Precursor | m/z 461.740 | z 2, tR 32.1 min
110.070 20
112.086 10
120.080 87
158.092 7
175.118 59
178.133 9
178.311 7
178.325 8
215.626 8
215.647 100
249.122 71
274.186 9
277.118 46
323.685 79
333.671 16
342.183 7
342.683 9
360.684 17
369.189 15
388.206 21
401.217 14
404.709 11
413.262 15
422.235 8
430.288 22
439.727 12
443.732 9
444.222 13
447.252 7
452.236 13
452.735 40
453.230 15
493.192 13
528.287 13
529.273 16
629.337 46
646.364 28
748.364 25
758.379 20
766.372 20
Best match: FETDVRR
Confidence: 90%
Other candidates: n/a
Chemical formula: C39H63N13O13
Share of listed intensity explained: 64%
Cleavages seen: 4 of 6
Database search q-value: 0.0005
Cleavage: one end was not made by the enzyme
Fragment assignments: 112.09: immonium R-NH3; 120.08: immonium F; 158.09: y1-NH3; 175.12: y1; 249.12: a2; 277.12: b2; 323.69: y5^2; 388.21: y6^2; 413.26: y3-NH3; 430.29: y3; 452.74: precursor-H2O^2; 453.23: precursor-NH3^2; 493.19: b4; 528.29: y4-NH3; 629.34: y5-NH3; 646.36: y5; 748.36: b6; 758.38: y6-NH3

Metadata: Organisms in this study: Yarrowia lipolytica and Rhodotorula toruloides. Sample details: strain: IFO0880; material: cells; method: label-free data-dependent acquisition, Orbitrap Fusion Lumos. The protease used was trypsin. Note that fragmentation was by HCD.